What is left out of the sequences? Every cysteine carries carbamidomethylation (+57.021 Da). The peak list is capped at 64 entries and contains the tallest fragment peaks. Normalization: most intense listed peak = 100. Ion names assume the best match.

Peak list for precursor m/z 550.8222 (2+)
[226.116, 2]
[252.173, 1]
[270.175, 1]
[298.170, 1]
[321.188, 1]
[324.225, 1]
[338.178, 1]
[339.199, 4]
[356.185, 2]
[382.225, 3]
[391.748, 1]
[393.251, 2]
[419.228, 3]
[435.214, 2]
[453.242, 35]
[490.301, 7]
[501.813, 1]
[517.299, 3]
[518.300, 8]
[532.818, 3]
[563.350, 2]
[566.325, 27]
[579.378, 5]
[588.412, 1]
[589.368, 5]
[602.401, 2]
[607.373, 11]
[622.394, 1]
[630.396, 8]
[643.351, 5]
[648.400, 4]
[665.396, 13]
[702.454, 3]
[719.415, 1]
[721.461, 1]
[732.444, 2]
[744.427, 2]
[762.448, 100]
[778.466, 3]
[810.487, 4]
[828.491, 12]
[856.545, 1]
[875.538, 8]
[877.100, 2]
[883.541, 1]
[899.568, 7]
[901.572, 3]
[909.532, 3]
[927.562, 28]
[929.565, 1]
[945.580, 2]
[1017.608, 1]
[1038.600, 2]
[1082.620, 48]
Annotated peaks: 356.185: y(3), 453.242: y(4), 566.325: y(5), 665.396: y(6), 762.448: y(7), 875.538: y(8), 226.116: b(2), 339.199: b(3), 648.400: b(6), 945.580: b(9), 338.178: y(3)-H2O, 744.427: y(7)-H2O, 321.188: b(3)-H2O, 419.228: b(4)-NH3, 517.299: b(5)-H2O, 518.300: b(5)-NH3, 630.396: b(6)-H2O, 828.491: b(8)-H2O, 927.562: b(9)-H2O, 607.373: int(PVLPTV)
Best hit: QPIPVLPTVH [0.99]
PTMs: none; Theoretical neutral mass: 1099.6390 Da; Intensity explained: 68%; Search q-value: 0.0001; Protein match: Succinate dehydrogenase [ubiquinone] flavoprotein subunit, mitochondrial (PDIGIT_LOCUS4577, A0A9W4XH75); Residues: 466-475; Species: Periconia digitata; Neutral mass: 1099.630 Da; Termini: one end was not made by the enzyme

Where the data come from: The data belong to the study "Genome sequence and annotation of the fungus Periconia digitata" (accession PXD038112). The sample was prepared from Periconia digitata. Experimental condition: strain: Y3 (CNCM I-4278); material: mycelium. Digest: trypsin. Run on timsTOF Pro.